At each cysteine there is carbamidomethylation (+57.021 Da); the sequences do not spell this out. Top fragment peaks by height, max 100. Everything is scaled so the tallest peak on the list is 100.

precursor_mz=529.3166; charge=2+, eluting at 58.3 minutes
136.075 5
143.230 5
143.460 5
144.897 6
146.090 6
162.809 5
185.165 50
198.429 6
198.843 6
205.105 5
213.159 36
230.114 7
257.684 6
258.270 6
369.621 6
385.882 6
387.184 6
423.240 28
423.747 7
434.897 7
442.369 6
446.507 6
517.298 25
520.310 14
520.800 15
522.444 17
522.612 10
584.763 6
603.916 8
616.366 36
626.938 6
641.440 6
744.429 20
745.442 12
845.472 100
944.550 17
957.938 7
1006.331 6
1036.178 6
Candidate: IVTQVAKAK[Succinyl]
Match probability: 75%
Runners-up: IVTQVAK[Succinyl]AK [25%]
Protein: Enoyl-[acyl-carrier-protein] reductase, mitochondrial (ETR1, P38071); Residues: 191-199; Taxon: Saccharomyces cerevisiae; Precursor neutral mass: 1056.619 Da
Peaks accounted for for the leading candidate: 185.165 [a2], 213.159 [b2], 230.114 [TQ internal], 423.240 [y7^2], 517.298 [y4], 520.310 [prec-18^2], 520.800 [prec-17^2], 616.366 [y5], 744.429 [y6], 845.472 [y7], 944.550 [y8]

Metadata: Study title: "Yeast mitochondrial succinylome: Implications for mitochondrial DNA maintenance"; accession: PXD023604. In terms of species, the sample is from Saccharomyces cerevisiae. Recorded for this sample: material: mitochondria (mitoplasts); genotype: wild type; extract: anti-succinyllysine enrichment. Protease used: trypsin. Spectra from LTQ Orbitrap Elite, fragmentation method HCD.